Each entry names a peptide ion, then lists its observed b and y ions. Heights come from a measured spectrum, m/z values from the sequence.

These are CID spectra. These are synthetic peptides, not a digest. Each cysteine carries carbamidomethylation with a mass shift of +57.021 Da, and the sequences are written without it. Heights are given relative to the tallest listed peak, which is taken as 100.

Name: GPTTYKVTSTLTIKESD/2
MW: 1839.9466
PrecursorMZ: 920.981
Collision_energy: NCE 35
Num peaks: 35
357.18 3 b4
453.74 5 y8^2
468.25 3 b9^2
478.21 44 y4
520.24 8 b5
547.78 4 y10^2
591.30 16 y5
625.83 5 b12^2
648.34 6 b6
661.36 1 y12^2
682.38 5 b13^2
692.35 22 y6
742.90 6 y13^2
746.42 5 b14^2
747.40 29 b7
793.42 14 y14^2
805.43 18 y7
810.95 100 b15^2
843.94 13 y15^2
848.45 23 b8
854.46 51 b16^2
892.47 22 y16^2
906.48 13 y8
935.48 6 b9
993.51 13 y9
1036.53 10 b10
1094.56 29 y10
1149.61 30 b11
1193.63 26 y11
1250.66 27 b12
1321.72 16 y12
1363.75 65 b13
1484.78 5 y13
1491.84 4 b14
1585.83 4 y14

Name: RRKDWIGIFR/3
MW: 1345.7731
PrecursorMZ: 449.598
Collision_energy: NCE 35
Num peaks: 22
157.11 3 b2^2
175.12 7 y1
221.16 7 b3^2
278.67 100 b4^2
303.19 4 y5^2
313.21 4 b2
322.19 2 y2
371.71 7 b5^2
396.23 2 y6^2
428.25 10 b6^2
435.27 10 y3
441.30 40 b3
456.76 2 b7^2
492.29 19 y4
513.30 10 b8^2
517.79 1 y8^2
556.33 2 b4
586.84 10 b9^2
595.84 7 y9^2
605.38 8 y5
791.46 48 y6
906.48 2 y7

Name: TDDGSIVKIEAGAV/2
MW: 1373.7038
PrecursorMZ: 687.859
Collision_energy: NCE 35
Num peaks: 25
217.08 2 b2
246.14 3 y3
317.18 9 y4
332.11 3 b3
389.13 3 b4
446.22 6 y5
476.16 6 b5
529.77 2 b10^2
559.31 9 y6
565.29 6 b11^2
579.82 12 y12^2
589.25 19 b6
593.80 9 b12^2
629.32 100 b13^2
786.47 64 y8
816.41 11 b8
899.56 23 y9
929.49 15 b9
986.59 6 y10
1043.61 6 y11
1058.54 35 b10
1129.57 52 b11
1158.64 12 y12
1186.59 15 b12
1257.63 7 b13

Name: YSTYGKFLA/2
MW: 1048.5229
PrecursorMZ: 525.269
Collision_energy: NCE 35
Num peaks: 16
203.14 6 y2
251.10 26 b2
349.70 16 y6^2
350.21 10 y3
400.22 19 y7^2
424.20 10 b7^2
478.30 6 y4
480.74 100 b8^2
515.21 26 b4
535.32 45 y5
698.39 42 y6
700.33 13 b6
799.43 71 y7
847.40 19 b7
886.47 6 y8
960.48 32 b8